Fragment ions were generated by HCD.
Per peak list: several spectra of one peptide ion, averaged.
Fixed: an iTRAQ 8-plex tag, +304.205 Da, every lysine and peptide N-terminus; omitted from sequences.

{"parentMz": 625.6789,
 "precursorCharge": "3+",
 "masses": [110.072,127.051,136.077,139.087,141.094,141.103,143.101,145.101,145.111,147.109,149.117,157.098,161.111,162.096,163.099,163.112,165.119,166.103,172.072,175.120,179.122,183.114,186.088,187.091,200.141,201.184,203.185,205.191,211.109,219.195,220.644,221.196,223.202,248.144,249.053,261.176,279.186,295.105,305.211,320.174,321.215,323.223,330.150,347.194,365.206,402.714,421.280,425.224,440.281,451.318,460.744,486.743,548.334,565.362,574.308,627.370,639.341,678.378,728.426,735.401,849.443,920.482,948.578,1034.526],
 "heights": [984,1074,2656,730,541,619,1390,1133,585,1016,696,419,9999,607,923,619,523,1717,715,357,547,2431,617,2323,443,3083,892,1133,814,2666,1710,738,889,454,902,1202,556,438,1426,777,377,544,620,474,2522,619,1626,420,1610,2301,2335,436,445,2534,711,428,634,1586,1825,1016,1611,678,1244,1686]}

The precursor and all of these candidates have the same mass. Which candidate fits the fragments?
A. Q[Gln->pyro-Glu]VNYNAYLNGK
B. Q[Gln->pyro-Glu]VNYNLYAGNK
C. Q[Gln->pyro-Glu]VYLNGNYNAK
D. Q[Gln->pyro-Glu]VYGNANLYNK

Candidate D: Q[Gln->pyro-Glu]VYGNANLYNK.

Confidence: 0.99
Explained peaks: imm(Y) (136.077), tag ion (305.211), y(1)+ (451.318), y(2)-NH3+ (548.334), y(2)+ (565.362), b(3)+ (678.378), y(3)+ (728.426), b(4)+ (735.401), b(5)+ (849.443), b(6)+ (920.482), b(7)+ (1034.526)